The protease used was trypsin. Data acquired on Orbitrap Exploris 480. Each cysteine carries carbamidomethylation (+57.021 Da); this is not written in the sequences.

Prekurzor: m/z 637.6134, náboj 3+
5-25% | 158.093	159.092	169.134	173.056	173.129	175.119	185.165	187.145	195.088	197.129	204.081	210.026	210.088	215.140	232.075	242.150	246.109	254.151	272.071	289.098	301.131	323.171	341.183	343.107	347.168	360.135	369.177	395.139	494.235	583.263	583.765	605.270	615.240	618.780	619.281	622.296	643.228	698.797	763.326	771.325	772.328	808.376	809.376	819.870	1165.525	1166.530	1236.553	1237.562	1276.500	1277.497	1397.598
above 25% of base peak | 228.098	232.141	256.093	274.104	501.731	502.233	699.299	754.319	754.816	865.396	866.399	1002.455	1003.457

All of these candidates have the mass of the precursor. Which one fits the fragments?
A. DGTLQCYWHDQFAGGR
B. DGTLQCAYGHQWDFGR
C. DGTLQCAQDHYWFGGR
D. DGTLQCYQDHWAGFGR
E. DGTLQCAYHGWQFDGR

Option: E; peptide: DGTLQCAYHGWQFDGR. How many b and y ions match? 8 for A, 13 for B, 9 for C, 7 for D and 16 for E.

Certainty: high, 99%
Identified fragments: 158.093 (y(1)-NH3); 159.092 (W immonium); 173.056 (b(2)); 175.119 (y(1)); 187.145 (internal TL-CO); 195.088 (internal HG); 197.129 (internal TL-H2O); 204.081 (internal CA-CO); 215.140 (internal TL); 232.075 (internal CA); 232.141 (y(2)); 242.150 (internal LQ); 246.109 (a(3)); 256.093 (b(3)-H2O); 274.104 (b(3)); 289.098 (internal QC); 301.131 (internal YH); 347.168 (y(3)); 360.135 (internal QCA); 369.177 (b(4)-H2O); 395.139 (internal CAY); 494.235 (y(4)); 501.731 (y(8)++); 583.263 (y(9)++); 605.270 (y(5)-NH3); 618.780 (y(10)++); 622.296 (y(5)); 698.797 (y(11)++); 754.319 (y(12)-NH3++); 754.816 (y(12)-NH3++ isotope); 808.376 (y(6)); 809.376 (y(6) isotope); 865.396 (y(7)); 866.399 (y(7) isotope); 1002.455 (y(8)); 1165.525 (y(9)); 1236.553 (y(10))